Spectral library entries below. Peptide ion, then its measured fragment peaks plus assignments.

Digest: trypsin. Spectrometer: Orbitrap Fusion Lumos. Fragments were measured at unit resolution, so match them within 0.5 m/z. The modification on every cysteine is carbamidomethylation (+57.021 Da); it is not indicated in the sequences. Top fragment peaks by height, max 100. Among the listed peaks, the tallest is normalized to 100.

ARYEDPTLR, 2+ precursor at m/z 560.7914
- 101.07 2%
- 110.15 4%
- 112.11 2%
- 115.13 2%
- 116.02 7%
- 129.13 7%
- 130.13 7%
- 136.09 12% immonium Y
- 141.15 4%
- 143.08 7%
- 147.09 11%
- 153.15 1%
- 157.05 2%
- 158.17 4%
- 161.10 8%
- 166.97 1%
- 169.16 10%
- 171.13 5%
- 175.13 18% y1
- 181.07 2%
- 185.17 4%
- 189.12 8%
- 197.12 3%
- 199.13 1%
- 203.10 2%
- 204.12 1%
- 210.05 1%
- 211.15 13% b2-NH3
- 228.19 6% b2
- 233.08 1%
- 251.18 3%
- 253.97 2%
- 268.12 3%
- 271.20 7% y2-NH3
- 272.17 5%
- 292.31 2%
- 308.12 3%
- 310.20 12%
- 337.14 2%
- 364.19 3%
- 374.21 2% b3-NH3
- 381.11 2%
- 394.22 5%
- 407.21 2%
- 409.20 6%
- 421.25 3%
- 442.27 6%
- 457.85 7%
- 466.77 9%
- 468.27 6% y4-H2O
- 469.33 5%
- 486.29 100% y4
- 516.73 7%
- 520.19 7% b4
- 522.23 6%
- 536.49 6%
- 542.78 8%
- 551.80 6%
- 601.26 6% y5
- 623.41 5%
- 635.23 90% b5
- 636.13 5% b5 isotope
- 653.15 3%
- 673.54 2%
- 695.30 2%
- 698.28 6%
- 718.31 1%
- 727.38 2%
- 730.40 12% y6
- 740.25 6%
- 786.33 2%
- 796.34 5%
- 811.29 3%
- 815.25 3% b7-H2O
- 831.42 8%
- 833.35 7% b7
- 842.26 3%
- 853.22 5%
- 893.34 12% y7
- 894.22 1% y7 isotope
- 895.84 1%
- 914.35 1%
- 918.47 3% a8
- 932.43 9%
- 946.35 4% b8
Confidence: 0.99